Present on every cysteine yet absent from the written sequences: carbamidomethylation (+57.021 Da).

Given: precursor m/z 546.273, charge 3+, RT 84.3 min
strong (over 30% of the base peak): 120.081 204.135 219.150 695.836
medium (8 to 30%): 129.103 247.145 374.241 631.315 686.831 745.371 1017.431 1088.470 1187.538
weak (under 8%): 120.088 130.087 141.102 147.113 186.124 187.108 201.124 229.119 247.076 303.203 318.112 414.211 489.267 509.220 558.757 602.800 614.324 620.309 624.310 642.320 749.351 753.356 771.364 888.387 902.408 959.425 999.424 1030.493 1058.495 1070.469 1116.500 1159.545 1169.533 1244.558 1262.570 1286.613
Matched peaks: 147.11 = y1+; 204.14 = y2+; 303.20 = y3+; 374.24 = y4+; 489.27 = y5+; 620.31 = y6+; 749.35 = y7+; 602.80 = y11++; 631.32 = y12++; 695.84 = y13++; 745.37 = y14++; 247.15 = b2+; 129.10 = y1-H2O+; 130.09 = y1-NH3+; 186.12 = y2-H2O+; 187.11 = y2-NH3+; 686.83 = y13-H2O++; 219.15 = a2+; 201.12 = internal VE-CO; 229.12 = internal VE; 247.08 = internal MD; 318.11 = internal MDA; 414.21 = internal EGAR; 120.08 = imm. F
Peptide call: FVEGAREVEMDAVGK
Assignment confidence: confident, 99%
Other candidates: -
Molecular formula: C70H113N19O24S | Cleavages seen: 11 of 14 | Protein: Carbamoyl-phosphate synthase [ammonia], mitochondrial (Cps1, Q8C196) | Position in protein: 1169-1183 | Protein's organism: Mus musculus | Precursor neutral mass: 1635.797 Da

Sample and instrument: Sample origin: Mus musculus. Digestion was done with trypsin. The mass spectrometer used was Q Exactive, with HCD as the fragmentation method.